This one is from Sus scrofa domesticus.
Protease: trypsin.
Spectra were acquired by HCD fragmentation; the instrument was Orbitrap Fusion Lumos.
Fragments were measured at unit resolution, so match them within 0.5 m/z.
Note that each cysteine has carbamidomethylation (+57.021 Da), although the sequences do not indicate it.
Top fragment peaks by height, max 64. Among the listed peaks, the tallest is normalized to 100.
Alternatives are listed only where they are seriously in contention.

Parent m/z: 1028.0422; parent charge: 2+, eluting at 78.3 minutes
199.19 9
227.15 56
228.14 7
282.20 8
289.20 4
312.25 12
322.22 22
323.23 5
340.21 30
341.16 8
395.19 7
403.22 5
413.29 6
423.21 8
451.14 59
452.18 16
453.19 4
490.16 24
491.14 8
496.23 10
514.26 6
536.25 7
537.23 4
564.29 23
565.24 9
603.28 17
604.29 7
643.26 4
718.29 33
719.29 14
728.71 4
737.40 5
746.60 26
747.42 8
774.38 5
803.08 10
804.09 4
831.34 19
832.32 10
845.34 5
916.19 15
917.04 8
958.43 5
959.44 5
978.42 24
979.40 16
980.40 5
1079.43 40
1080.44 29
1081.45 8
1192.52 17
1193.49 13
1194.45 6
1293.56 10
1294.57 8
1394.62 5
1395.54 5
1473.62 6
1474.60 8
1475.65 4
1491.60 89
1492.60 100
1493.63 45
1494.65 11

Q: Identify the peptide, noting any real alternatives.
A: (pyro)-QLPELPTTLTFIDISNNR - high

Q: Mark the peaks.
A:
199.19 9 ?
227.15 56 ?
228.14 7 ?
282.20 8 ?
289.20 4 y2
312.25 12 ?
322.22 22 b3
323.23 5 ?
340.21 30 ?
341.16 8 ?
395.19 7 ?
403.22 5 y3
413.29 6 ?
423.21 8 a4
451.14 59 b4
452.18 16 b4 isotope
453.19 4 ?
490.16 24 y4
491.14 8 y4 isotope
496.23 10 ?
514.26 6 ?
536.25 7 a5
537.23 4 ?
564.29 23 b5
565.24 9 b5 isotope
603.28 17 y5
604.29 7 y5 isotope
643.26 4 b6-18
718.29 33 y6
719.29 14 y6 isotope
728.71 4 ?
737.40 5 y13-18(2+)
746.60 26 y13(2+)
747.42 8 ?
774.38 5 ?
803.08 10 y14(2+)
804.09 4 ?
831.34 19 y7
832.32 10 y7 isotope
845.34 5 b8-18
916.19 15 y16(2+)
917.04 8 ?
958.43 5 b9-18
959.44 5 ?
978.42 24 y8
979.40 16 y8 isotope
980.40 5 ?
1079.43 40 y9
1080.44 29 y9 isotope
1081.45 8 ?
1192.52 17 y10
1193.49 13 y10 isotope
1194.45 6 ?
1293.56 10 y11
1294.57 8 y11 isotope
1394.62 5 y12
1395.54 5 y12 isotope
1473.62 6 y13-18
1474.60 8 y13-17
1475.65 4 y13-17 isotope
1491.60 89 y13
1492.60 100 y13 isotope
1493.63 45 ?
1494.65 11 ?

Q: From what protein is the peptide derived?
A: LRRNT domain-containing protein (A0A4X1SFV5), residues 203 to 220 (other genes whose proteins hold it: 1).

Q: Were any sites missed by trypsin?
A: Missed cleavages: none.